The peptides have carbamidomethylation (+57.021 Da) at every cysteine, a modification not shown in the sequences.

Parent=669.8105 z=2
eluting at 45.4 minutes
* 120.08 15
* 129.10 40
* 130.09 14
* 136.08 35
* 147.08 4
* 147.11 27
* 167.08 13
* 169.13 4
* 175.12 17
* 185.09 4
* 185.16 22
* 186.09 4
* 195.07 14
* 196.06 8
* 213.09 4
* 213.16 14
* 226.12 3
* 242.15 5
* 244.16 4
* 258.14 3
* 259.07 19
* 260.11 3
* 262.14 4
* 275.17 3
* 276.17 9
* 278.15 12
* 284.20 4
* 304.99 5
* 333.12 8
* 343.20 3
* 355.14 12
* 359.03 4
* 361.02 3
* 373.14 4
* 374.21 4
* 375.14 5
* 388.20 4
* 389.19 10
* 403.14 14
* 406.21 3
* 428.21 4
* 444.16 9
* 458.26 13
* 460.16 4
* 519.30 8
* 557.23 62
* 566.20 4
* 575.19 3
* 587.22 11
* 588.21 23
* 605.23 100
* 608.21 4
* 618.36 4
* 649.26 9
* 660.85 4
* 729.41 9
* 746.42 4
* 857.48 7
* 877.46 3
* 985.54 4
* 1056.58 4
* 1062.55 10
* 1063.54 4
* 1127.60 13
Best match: EM(ox)GQMQVLQMK
Conf.: near certain, 99%
Other contenders: n/a
Chemical formula: C54H95N15O18S3
Precursor error: -5.8 ppm
Matched intensity: 25%
Bond coverage: 8 of 10
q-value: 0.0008
Source protein: DNA repair protein RAD50 (Rad50, P70388)
Residues: 1044-1054
Observed mass: 1337.606 Da
Order taken from the database: E1-M2, G3-Q4
Identified fragments:
* 120.08 15 (?)
* 129.10 40 (y1-H2O)
* 130.09 14 (y1-NH3)
* 136.08 35 (?)
* 147.08 4 (?)
* 147.11 27 (y1)
* 167.08 13 (?)
* 169.13 4 (?)
* 175.12 17 (?)
* 185.09 4 (?)
* 185.16 22 (?)
* 186.09 4 (?)
* 195.07 14 (?)
* 196.06 8 (?)
* 213.09 4 (b2-CH4SO)
* 213.16 14 (?)
* 226.12 3 (?)
* 242.15 5 (?)
* 244.16 4 (?)
* 258.14 3 (?)
* 259.07 19 (b2-H2O)
* 260.11 3 (?)
* 262.14 4 (?)
* 275.17 3 (?)
* 276.17 9 (?)
* 278.15 12 (y2)
* 284.20 4 (?)
* 304.99 5 (?)
* 333.12 8 (?)
* 343.20 3 (?)
* 355.14 12 (?)
* 359.03 4 (?)
* 361.02 3 (?)
* 373.14 4 (?)
* 374.21 4 (?)
* 375.14 5 (?)
* 388.20 4 (y3-H2O)
* 389.19 10 (y3-NH3)
* 403.14 14 (?)
* 406.21 3 (y3)
* 428.21 4 (?)
* 444.16 9 (b4-H2O)
* 458.26 13 (?)
* 460.16 4 (?)
* 519.30 8 (y4)
* 557.23 62 (?)
* 566.20 4 (?)
* 575.19 3 (b5-H2O)
* 587.22 11 (?)
* 588.21 23 (?)
* 605.23 100 (?)
* 608.21 4 (?)
* 618.36 4 (y5)
* 649.26 9 (?)
* 660.85 4 (?)
* 729.41 9 (?)
* 746.42 4 (y6)
* 857.48 7 (?)
* 877.46 3 (y7)
* 985.54 4 (?)
* 1056.58 4 (?)
* 1062.55 10 (y9)
* 1063.54 4 (?)
* 1127.60 13 (?)
Probably co-isolated: IVAAQQELLAQR [z=2] - y1 175.12, b2 213.16, b3 284.20, y3 374.21, y8 985.54, y9 1056.58

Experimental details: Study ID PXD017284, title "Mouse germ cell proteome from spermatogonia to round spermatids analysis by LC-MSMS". The sample material stems from Mus musculus. Sample details: material: male germ cells; fraction: fraction 3. Protein digestion was performed with trypsin. Fragment spectra were generated by HCD and measured on Q Exactive HF.